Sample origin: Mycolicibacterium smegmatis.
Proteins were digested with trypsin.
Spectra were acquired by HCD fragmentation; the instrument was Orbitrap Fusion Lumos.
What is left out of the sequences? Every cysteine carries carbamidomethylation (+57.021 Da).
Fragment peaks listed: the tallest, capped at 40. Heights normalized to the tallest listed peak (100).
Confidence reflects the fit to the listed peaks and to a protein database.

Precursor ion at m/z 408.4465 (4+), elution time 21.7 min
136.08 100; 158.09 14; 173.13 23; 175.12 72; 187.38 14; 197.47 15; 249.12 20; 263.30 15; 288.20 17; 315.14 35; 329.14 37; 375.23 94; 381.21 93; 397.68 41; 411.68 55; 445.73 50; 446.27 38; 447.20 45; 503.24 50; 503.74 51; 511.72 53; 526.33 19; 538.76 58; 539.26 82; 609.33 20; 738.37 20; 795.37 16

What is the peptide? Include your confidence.
FEGHDVHAEYASLR
Assignment confidence: firm

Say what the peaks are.
136.08	immonium Y
158.09	y1-NH3
175.12	y1
249.12	a2
288.20	y2
375.23	y3
411.68	b7++
446.27	y4
447.20	b8++
511.72	b9++
609.33	y5
738.37	y6

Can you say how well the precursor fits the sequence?
Calculation gives m/z 408.4457, hence an error of +2.0 ppm.

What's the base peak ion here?
The identity of the m/z 136.08 peak is immonium Y: the immonium ion of tyrosine.